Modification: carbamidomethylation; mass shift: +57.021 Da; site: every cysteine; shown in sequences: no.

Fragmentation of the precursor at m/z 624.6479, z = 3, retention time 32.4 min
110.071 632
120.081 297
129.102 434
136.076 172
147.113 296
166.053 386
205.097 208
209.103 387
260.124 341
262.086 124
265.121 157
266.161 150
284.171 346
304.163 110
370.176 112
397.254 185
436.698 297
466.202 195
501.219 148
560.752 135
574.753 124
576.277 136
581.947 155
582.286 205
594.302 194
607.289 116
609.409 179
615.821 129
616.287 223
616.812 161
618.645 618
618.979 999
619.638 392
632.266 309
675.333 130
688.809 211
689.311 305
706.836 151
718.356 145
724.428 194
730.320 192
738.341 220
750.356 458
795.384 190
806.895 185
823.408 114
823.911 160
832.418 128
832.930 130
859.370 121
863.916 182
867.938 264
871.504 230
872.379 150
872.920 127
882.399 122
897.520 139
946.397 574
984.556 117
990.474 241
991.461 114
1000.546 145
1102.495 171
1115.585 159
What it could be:
* HAQEKYDEFDLVLHK, probability 99%
Molecular formula: C85H126N22O26 | Calculated mass: 1870.9214 Da | Precursor error: +0.3 ppm
Peak annotations:
ion	m/z
immonium H	110.071
immonium F	120.081
y1-18	129.102
immonium Y	136.076
y1	147.113
b2	209.103
y2-18	266.161
y2	284.171
b6-18(2+)	370.176
y3	397.254
b7(2+)	436.698
b4	466.202
b8(2+)	501.219
b9(2+)	574.753
b5	594.302
y5	609.409
precursor-18(3+)	618.645
precursor-17(3+)	618.979
b10(2+)	632.266
b11(2+)	688.809
b11(2+) 13C	689.311
y6	724.428
b12(2+)	738.341
y13-18(2+)	823.408
y13-17(2+)	823.911
y13(2+)	832.418
y14(2+)	867.938
y7	871.504
b7	872.379
y8	1000.546
y9	1115.585

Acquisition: Precursors were fragmented using HCD. The peptides are synthetic standards.